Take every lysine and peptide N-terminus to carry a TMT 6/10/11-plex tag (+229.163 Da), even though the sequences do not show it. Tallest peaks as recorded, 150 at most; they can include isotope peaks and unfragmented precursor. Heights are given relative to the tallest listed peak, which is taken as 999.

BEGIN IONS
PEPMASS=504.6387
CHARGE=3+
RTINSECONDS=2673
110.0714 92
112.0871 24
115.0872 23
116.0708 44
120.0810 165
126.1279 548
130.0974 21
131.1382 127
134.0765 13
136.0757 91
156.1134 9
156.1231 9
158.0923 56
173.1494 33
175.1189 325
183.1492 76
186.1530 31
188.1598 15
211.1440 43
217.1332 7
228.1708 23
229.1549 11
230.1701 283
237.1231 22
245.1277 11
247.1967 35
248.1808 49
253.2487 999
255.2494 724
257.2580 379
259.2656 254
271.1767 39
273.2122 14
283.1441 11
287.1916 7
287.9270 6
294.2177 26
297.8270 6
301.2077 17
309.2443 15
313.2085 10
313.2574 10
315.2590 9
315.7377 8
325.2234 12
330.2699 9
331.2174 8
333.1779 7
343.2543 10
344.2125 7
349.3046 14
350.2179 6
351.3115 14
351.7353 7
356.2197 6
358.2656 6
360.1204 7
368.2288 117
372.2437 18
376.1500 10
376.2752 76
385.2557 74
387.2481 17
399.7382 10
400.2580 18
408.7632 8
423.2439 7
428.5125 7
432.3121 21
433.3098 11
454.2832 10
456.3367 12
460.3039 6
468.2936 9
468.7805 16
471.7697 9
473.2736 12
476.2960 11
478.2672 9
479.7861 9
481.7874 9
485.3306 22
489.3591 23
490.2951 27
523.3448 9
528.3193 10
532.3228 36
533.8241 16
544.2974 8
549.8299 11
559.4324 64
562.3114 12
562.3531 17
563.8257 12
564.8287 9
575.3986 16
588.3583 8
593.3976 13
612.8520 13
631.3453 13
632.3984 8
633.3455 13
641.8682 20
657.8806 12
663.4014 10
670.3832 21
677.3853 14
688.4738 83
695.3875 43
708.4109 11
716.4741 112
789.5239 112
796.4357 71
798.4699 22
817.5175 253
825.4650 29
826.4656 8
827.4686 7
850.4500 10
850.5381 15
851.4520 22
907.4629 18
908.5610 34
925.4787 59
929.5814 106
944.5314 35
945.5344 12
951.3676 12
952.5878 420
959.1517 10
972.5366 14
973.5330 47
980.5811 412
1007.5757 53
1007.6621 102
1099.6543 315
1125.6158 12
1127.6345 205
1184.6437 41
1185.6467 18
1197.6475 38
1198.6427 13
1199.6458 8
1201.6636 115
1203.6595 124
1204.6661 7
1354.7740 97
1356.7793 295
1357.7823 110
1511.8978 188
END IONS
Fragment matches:
imm. R-NH3: 112.0871
imm. F: 120.0810
reporter: 126.1279
reporter: 131.1382
imm. Y: 136.0757
y1-NH3: 158.0923
y1: 175.1189
cleaved tag: 230.1701
y2-NH3: 271.1767
b1 2+: 294.2177
y3-NH3: 368.2288
y3: 385.2557
b3-H2O 2+: 400.2580
b4-H2O 2+: 481.7874
y4: 532.3228
a1: 559.4324
b6 2+: 612.8520
a2: 688.4738
y5: 695.3875
b2: 716.4741
a3: 789.5239
y6: 796.4357
b3: 817.5175
y7-H2O: 907.4629
y7: 925.4787
a4: 952.5878
b4: 980.5811
parent: 1511.8978
Possible sequences:
  KETYFPLR (almost certain)
Modifications: only the fixed ones
Monoisotopic mass: 1510.8913 Da
Mass error: +1.9 ppm
Backbone bonds with an ion: 7 of 7
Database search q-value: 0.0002

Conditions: The analysed material came from Lathyrus oleraceus subsp. oleraceus. Sample conditions: material: seed protein isolate. Protease: trypsin. The mass spectrometer used for acquisition was Q Exactive.